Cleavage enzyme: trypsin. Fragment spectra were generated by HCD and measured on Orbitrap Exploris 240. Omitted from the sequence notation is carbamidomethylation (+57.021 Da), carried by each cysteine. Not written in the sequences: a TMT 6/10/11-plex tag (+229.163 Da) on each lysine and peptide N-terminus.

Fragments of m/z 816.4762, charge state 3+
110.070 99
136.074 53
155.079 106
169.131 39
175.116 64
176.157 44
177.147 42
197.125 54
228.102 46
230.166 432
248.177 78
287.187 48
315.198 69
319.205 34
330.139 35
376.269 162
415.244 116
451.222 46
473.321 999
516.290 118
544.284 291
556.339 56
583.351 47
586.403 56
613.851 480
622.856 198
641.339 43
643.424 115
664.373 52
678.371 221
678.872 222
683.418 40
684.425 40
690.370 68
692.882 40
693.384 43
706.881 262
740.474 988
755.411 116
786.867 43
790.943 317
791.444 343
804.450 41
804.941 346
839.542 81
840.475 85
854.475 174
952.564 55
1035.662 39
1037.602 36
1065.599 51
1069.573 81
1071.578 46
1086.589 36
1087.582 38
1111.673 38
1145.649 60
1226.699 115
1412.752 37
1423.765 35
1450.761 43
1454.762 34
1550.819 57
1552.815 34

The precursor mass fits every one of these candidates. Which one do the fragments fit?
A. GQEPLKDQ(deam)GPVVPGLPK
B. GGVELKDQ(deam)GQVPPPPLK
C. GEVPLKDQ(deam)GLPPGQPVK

GQEPLKDQ(deam)GPVVPGLPK, labeled A.

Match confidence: 99%
Fragment matches: 376.27 = y1 +K, 473.32 = y2 +P, 586.40 = y3 +L, 643.42 = y4 +G, 740.47 = y5 +P, 839.54 = y6 +V, 1035.66 = y8 +PV, 952.56 = y14++, 287.19 = b1 +G, 415.24 = b2 +Q, 544.28 = b3 +E, 641.34 = b4 +P, 1111.67 = b6 +LK, 556.34 = b6++, 1226.70 = b7 +D, 613.85 = b7++, 678.37 = b8++ +Q(deam), 1412.75 = b9 +G, 706.88 = b9++, 755.41 = b10++ +P, 804.94 = b11++ +V, 854.48 = b12++ +V, 516.29 = a3, 155.08 = internal-GP, 169.13 = internal-PV-CO, 197.13 = internal-PV, 683.42 = internal-PLKD, 230.17 = intact tag, 678.87 = b8++ 13C